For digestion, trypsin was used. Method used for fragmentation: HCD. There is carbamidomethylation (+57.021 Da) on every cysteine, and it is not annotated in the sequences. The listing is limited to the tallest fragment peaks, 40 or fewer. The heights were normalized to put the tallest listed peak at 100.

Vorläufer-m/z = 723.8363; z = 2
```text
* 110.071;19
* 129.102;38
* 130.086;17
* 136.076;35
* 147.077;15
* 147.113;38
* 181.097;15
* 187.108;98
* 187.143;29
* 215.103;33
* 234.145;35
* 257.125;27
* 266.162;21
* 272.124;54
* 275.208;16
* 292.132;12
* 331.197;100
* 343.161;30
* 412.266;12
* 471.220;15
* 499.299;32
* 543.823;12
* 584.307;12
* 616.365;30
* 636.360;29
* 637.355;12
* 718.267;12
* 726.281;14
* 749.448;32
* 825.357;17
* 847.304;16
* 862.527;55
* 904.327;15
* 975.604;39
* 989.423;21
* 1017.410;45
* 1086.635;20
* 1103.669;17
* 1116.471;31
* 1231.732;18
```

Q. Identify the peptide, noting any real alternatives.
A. YQCHEEGLVPSK
Confidence in the match: near certain, 99%

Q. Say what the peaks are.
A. 110.071 (immonium H); 129.102 (y1-18); 130.086 (y1-17); 136.076 (immonium Y); 147.113 (y1); 234.145 (y2); 292.132 (b2); 331.197 (y3); 718.267 (b5); 847.304 (b6); 904.327 (b7); 1017.410 (b8); 1116.471 (b9)

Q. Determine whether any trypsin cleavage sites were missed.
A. No site was missed.

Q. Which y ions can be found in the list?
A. y1, y2 and y3.

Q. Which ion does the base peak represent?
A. The identity of the m/z 331.197 peak is y3: the last 3 residues (PSK), charge 1+.

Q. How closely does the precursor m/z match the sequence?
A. By calculation the m/z is 723.8377, which means an error of -2.0 ppm.